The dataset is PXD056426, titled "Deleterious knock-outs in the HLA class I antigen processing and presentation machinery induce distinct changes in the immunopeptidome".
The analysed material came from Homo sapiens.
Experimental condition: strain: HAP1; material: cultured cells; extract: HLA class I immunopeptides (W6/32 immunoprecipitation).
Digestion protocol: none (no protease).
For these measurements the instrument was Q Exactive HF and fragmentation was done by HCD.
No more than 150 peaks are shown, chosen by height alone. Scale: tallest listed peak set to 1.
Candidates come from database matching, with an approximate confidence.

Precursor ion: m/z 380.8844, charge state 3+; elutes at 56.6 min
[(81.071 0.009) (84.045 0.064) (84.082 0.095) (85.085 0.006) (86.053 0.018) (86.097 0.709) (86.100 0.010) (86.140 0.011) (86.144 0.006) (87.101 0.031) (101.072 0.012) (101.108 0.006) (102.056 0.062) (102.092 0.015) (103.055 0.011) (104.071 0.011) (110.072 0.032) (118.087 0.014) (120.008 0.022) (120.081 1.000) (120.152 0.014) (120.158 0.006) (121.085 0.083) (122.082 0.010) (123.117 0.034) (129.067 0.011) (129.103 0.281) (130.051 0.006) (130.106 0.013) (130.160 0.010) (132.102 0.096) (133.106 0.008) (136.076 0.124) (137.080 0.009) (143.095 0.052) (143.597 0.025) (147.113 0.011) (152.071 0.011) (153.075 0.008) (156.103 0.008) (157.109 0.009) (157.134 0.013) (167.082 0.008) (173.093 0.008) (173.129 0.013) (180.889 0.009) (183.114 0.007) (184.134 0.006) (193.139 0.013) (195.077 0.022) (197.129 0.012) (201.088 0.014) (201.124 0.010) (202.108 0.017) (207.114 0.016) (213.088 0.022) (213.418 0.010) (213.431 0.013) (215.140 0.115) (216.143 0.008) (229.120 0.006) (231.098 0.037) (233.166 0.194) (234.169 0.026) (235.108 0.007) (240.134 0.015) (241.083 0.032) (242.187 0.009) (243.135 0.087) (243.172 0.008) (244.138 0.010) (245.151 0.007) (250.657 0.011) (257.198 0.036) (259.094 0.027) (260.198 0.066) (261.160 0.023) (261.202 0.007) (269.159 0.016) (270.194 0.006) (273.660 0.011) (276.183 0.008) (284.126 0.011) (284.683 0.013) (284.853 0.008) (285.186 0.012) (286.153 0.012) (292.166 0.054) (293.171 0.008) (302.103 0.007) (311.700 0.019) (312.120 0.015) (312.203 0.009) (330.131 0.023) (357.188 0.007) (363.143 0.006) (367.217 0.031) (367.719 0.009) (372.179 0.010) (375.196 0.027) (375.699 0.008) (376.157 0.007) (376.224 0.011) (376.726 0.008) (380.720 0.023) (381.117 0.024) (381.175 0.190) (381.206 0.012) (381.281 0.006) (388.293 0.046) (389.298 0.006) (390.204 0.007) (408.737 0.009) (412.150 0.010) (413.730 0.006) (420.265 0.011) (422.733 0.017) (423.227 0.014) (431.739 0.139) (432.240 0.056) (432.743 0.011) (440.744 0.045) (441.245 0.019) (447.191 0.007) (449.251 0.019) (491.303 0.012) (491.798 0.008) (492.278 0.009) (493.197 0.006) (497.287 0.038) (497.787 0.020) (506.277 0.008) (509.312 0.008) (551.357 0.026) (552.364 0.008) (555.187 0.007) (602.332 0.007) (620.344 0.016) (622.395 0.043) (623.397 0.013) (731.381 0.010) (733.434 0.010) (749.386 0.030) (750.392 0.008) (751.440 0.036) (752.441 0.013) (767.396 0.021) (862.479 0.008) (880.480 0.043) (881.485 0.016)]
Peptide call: FIEEAYKKL
Match probability: 99%
PTMs: none
Explained intensity: 71%
Cleavages seen: 8 of 8
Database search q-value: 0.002
Measured neutral mass: 1139.631 Da
Order not fixed by the main ion series: none
Peak assignments: 84.05: immonium E-H2O; 84.08: immonium K-NH3; 85.09: immonium K-NH3 iso1; 86.10: immonium L/I; 101.11: immonium K; 102.06: immonium E; 120.08: immonium F; 121.09: immonium F iso1; 132.10: y(1); 133.11: y(1) iso1; 136.08: immonium Y; 137.08: immonium Y iso1; 173.09: internal EA-CO; 201.09: internal EA; 207.11: internal AY-CO; 215.14: internal IE-CO; 216.14: internal IE-CO iso1; 231.10: internal EE-CO; 233.17: a(2); 234.17: a(2) iso1; 235.11: internal AY; 241.08: internal EE-H2O; 242.19: y(2)-H2O; 243.14: internal IE; 243.17: y(2)-NH3; 244.14: internal IE iso1; 257.20: internal KK; 259.09: internal EE; 260.20: y(2); 261.16: b(2); 261.20: y(2) iso1; 276.18: y(4)++; 292.17: internal YK; 293.17: internal YK iso1; 311.70: y(5)++; 312.12: internal EEA-H2O; 312.20: y(5)++ iso1; 330.13: internal EEA; 367.22: y(6)-H2O++; 367.72: y(6)-H2O++ iso1; 372.18: internal IEE; 376.22: y(6)++; 376.73: y(6)++ iso1; 388.29: y(3); 389.30: y(3) iso1; 390.20: b(3); 420.27: internal YKK; 431.74: y(7)-H2O++; 432.24: y(7)-H2O++ iso1; 432.74: y(7)-H2O++ iso2; 440.74: y(7)++; 441.25: y(7)++ iso1; 493.20: internal EEAY; 497.29: y(8)++; 497.79: y(8)++ iso1; 551.36: y(4); 552.36: y(4) iso1; 622.40: y(5); 623.40: y(5) iso1; 733.43: y(6)-H2O; 751.44: y(6); 752.44: y(6) iso1; 880.48: y(7); 881.49: y(7) iso1